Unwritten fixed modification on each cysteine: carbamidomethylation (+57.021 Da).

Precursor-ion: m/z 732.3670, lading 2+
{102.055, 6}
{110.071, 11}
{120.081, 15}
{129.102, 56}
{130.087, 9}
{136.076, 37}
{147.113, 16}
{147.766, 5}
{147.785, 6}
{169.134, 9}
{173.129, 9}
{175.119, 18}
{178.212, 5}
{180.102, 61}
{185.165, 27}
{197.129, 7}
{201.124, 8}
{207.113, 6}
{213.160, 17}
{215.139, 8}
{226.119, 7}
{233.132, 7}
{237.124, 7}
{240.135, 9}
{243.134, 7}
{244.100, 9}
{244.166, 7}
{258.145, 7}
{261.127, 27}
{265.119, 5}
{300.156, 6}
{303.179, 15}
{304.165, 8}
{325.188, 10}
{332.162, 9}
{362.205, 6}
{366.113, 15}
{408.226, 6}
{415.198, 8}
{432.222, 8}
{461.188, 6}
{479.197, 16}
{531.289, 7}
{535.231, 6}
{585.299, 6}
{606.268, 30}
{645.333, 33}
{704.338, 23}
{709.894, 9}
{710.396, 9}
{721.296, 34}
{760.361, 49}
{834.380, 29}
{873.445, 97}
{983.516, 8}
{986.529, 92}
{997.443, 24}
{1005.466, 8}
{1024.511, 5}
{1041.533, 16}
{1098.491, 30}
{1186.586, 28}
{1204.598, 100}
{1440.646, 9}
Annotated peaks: none made
Peptide: not identified
Neutral mass: 1462.719 Da

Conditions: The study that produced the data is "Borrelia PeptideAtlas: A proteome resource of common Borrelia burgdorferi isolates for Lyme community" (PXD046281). Species: Borreliella burgdorferi. Experimental condition: run type: fraction series; strain: B31-5A4; extract: total proteome, high pH reversed-phase fractionation; fraction: fraction 4.